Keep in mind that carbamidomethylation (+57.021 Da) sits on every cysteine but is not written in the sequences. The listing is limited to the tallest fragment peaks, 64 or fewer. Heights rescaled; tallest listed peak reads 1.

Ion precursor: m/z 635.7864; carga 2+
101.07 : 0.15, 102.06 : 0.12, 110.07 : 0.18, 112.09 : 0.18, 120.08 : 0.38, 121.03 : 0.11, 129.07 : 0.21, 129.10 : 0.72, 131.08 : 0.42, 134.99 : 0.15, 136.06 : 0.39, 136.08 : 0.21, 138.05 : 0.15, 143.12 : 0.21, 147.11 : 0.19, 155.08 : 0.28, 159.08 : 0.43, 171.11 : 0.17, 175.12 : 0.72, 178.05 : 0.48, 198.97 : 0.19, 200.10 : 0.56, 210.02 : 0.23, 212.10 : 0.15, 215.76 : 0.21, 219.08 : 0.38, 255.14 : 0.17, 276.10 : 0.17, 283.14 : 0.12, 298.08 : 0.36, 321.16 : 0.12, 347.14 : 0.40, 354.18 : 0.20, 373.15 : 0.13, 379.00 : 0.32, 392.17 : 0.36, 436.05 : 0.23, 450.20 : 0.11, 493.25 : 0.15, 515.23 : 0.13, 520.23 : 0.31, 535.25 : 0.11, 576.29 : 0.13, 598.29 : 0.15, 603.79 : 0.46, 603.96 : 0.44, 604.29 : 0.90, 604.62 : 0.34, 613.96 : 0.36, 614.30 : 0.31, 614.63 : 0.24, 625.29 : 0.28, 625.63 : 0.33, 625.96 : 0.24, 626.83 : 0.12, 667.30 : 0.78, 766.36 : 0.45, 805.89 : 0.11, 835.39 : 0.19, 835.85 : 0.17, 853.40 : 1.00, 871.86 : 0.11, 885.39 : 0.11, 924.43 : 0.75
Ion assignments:
175.12  y1 +R
392.17  y3 +GC
520.23  y4 +Q
667.30  y5 +F
766.36  y6 +V
853.40  y7 +S
924.43  y8 +A
129.07  b2 +AG
200.10  b3 +A
347.14  b4 +M[Oxidation]
835.39  y7-H2O
283.14  b4-CH4SO
354.18  b5-CH4SO
101.07  a2
603.79  precursor-CH4SO 2+
276.10  int. GAM[Oxidation]
112.09  immonium R-NH3
120.08  immonium F
ID: AGAM[Oxidation]ASVFQGCR (0.99)
Mods: oxidation on M4; Chemical formula: C51H83N17O17S2; Theoretical neutral mass: 1269.5594 Da; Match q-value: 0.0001; Protein match: persulfide dioxygenase (Esi_0059_0004, D8LQ30); Taxon: Ectocarpus siliculosus; Stretches of unproven order: A1-G2, G10-C11

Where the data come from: Biological source: Ectocarpus siliculosus. Sample conditions: strain: Ec32; material: histones from isolated nuclei; extract: acid-extracted histones, SDS-PAGE gel band, protease digest. enzyme=trypsin. Spectra were recorded on Q Exactive HF-X using HCD fragmentation.